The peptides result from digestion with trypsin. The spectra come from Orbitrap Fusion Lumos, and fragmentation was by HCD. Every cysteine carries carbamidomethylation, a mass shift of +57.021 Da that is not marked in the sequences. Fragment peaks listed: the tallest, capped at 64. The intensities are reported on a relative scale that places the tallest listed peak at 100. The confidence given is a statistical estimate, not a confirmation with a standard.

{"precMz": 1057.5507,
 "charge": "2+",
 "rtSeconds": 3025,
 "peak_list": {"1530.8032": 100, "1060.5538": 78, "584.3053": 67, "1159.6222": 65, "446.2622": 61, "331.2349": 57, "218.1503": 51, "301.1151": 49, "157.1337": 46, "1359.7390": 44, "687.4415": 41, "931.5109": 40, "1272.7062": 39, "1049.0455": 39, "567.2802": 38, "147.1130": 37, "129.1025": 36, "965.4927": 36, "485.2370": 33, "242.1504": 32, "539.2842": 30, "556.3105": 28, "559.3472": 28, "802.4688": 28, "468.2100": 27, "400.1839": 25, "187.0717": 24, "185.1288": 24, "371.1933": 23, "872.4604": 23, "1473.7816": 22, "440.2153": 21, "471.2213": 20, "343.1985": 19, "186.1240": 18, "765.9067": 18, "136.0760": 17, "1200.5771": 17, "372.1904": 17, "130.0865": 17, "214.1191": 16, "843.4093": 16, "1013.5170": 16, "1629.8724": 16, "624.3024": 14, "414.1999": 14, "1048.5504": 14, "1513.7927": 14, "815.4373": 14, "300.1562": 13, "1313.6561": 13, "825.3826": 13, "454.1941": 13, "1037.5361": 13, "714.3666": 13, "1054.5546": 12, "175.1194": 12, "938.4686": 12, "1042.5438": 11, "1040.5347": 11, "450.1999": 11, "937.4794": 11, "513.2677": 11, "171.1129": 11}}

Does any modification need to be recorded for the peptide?
No, none to report.

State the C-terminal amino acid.
Lysine, written K.

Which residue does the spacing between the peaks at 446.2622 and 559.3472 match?
gap=113.0850; residue=leucine or isoleucine (L/I); residue mass=113.0841

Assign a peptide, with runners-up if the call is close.
ALGENVGNSLVEEDKIDLAK, 99%

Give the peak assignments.
| m/z | ion |
|---|---|
| 129.1025 | y1-H2O |
| 130.0865 | y1-NH3 |
| 147.1130 | y1 |
| 157.1337 | a2 |
| 171.1129 | internal-LG |
| 185.1288 | b2 |
| 186.1240 | internal-NV-CO |
| 187.0717 | internal-GE |
| 214.1191 | internal-NV |
| 218.1503 | y2 |
| 242.1504 | b3 |
| 300.1562 | internal-LGE |
| 301.1151 | internal-GEN |
| 331.2349 | y3 |
| 343.1985 | a4 |
| 371.1933 | b4 |
| 372.1904 | internal-GNSL |
| 400.1839 | internal-GENV |
| 414.1999 | internal-LGEN |
| 446.2622 | y4 |
| 468.2100 | b5-NH3 |
| 485.2370 | b5 |
| 556.3105 | a6 |
| 559.3472 | y5 |
| 567.2802 | b6-NH3 |
| 584.3053 | b6 |
| 624.3024 | b7-NH3 |
| 687.4415 | y6 |
| 765.9067 | y14²⁺ |
| 802.4688 | y7 |
| 815.4373 | y15²⁺ |
| 825.3826 | b9-NH3 |
| 872.4604 | y16²⁺ |
| 931.5109 | y8 |
| 937.4794 | b10-H2O |
| 965.4927 | y18²⁺ |
| 1013.5170 | y19-NH3²⁺ |
| 1037.5361 | b11-NH3 |
| 1042.5438 | y9-H2O |
| 1048.5504 | parent-H2O²⁺ |
| 1049.0455 | parent-NH3²⁺ |
| 1054.5546 | b11 |
| 1060.5538 | y9 |
| 1159.6222 | y10 |
| 1272.7062 | y11 |
| 1359.7390 | y12 |
| 1473.7816 | y13 |
| 1530.8032 | y14 |
| 1629.8724 | y15 |

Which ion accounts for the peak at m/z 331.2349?
It is y3 at m/z 331.2349: the last 3 residues (LAK), charge 1+.

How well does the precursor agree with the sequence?
The mass error is -1.6 ppm, as the calculated m/z is 1057.5524.